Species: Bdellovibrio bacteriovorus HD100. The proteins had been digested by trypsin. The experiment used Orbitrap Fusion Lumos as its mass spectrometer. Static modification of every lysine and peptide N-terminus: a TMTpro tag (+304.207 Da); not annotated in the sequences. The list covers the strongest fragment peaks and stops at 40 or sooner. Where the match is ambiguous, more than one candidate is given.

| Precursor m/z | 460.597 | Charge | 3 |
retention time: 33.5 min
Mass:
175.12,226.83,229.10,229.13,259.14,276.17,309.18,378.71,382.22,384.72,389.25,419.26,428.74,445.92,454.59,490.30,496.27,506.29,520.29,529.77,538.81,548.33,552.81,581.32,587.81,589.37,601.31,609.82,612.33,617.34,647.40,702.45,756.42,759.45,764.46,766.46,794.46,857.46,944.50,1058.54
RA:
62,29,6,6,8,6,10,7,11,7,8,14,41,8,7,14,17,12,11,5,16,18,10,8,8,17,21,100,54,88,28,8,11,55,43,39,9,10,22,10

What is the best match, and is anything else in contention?
NSTRPMLTR
Estimated confidence: 0.99

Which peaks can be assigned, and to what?
175.12 y1, 229.10 internal PM, 259.14 y2-NH3, 276.17 y2, 309.18 y5^2, 378.71 y6-NH3^2, 382.22 b4^2, 389.25 y3, 419.26 b1, 454.59 precursor-H2O^3, 496.27 b6^2, 506.29 b2, 520.29 y4, 552.81 b7^2, 617.34 y5, 756.42 y6-NH3, 857.46 y7-NH3, 944.50 y8-NH3

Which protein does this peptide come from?
Tyrosine--tRNA ligase (tyrS, Q6MNQ2), residues 90 to 98.